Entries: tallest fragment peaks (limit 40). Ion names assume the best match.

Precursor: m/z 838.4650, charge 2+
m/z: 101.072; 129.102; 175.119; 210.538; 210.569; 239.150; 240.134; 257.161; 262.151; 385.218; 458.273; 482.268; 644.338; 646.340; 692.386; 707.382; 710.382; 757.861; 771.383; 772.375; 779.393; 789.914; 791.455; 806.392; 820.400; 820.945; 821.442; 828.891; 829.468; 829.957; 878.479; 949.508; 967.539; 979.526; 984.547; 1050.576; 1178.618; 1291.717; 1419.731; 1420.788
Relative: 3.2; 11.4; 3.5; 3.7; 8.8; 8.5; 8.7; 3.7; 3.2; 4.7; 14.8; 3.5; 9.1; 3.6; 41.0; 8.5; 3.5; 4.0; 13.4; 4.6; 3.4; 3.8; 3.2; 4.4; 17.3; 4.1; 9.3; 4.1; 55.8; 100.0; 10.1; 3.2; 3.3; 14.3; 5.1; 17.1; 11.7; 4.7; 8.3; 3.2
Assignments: 829.96 is precursor-NH3++, 829.47 is precursor-H2O++, 692.39 is y6, 1050.58 is y10, 458.27 is y4, 979.53 is y9, 1178.62 is y11, 878.48 is y8, 240.13 is b2-NH3, 239.15 is b2-H2O, 984.55 is b9, 1291.72 is y12, 385.22 is b3, 257.16 is b2, 710.38 is y13++, 175.12 is y1, 967.54 is b9-NH3, 101.07 is a1, 791.46 is y7, 262.15 is y2
Top candidate: QKQLQATSVPHPVSR (confidence 0.99)
Modifications: none
Molecular formula: C72H122N24O22
Monoisotopic mass: 1674.9166 Da
Mass error: -0.7 ppm
Cleavages seen: 11 of 14
Protein: Aurora kinase A (AURKA, O14965)
Residues: 76-90
Protein's organism: Homo sapiens
Precursor neutral mass: 1674.915 Da
Order not shown by the fragments: Q1-K2, P10-H11, P12-V13

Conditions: The sample is from Homo sapiens. Recorded for this sample: material: cultured breast cancer cells. The digest was prepared with trypsin. The peptide ions were fragmented by HCD.